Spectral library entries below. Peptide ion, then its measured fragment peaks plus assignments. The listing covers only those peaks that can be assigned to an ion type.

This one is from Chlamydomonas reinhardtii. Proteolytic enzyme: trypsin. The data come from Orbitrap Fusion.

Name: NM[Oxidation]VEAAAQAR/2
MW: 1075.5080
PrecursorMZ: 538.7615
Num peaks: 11
175.119 7 y1
198.086 7 b2-CH4SO
245.059 6 b2-NH3
262.086 71 b2
361.154 6 b3
445.253 17 y4
516.290 23 y5
587.325 66 y6
698.354 7 y7-H2O
716.369 100 y7
815.435 79 y8
Match confidence: very strong, 99%

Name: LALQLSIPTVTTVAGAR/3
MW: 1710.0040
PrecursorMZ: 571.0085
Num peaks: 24
157.133 16 a2
158.092 5 y1-NH3
171.113 14 int(VA)
175.119 18 y1
181.097 16 int(PT-H2O)
185.128 33 b2
199.108 17 int(PT)
242.149 31 int(LQ)
303.177 34 y3
313.187 14 int(ALQ)
374.213 70 y4
426.270 15 b4
473.283 51 y5
486.778 6 y10^2
574.330 61 y6
608.377 20 b6-H2O
626.385 17 b6
675.377 100 y7
721.458 25 b7-H2O
739.469 14 b7
774.445 33 y8
875.495 20 y9
954.542 24 y10-H2O
972.544 32 y10
Match confidence: very strong, 99%

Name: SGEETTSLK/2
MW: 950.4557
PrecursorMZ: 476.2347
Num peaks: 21
117.066 36 a2
129.102 11 y1-H2O
130.086 14 y1-NH3
145.061 44 b2
147.113 36 y1
159.076 12 int(GE-CO)
187.071 24 int(GE)
256.092 10 b3-H2O
259.092 15 int(EE)
260.196 16 y2
274.103 23 b3
347.229 37 y3
430.265 9 y4-H2O
448.275 32 y4
549.324 71 y5
660.356 27 y6-H2O
678.366 100 y6
789.399 17 y7-H2O
807.408 57 y7
846.423 9 y8-H2O
864.431 34 y8
Match confidence: very strong, 99%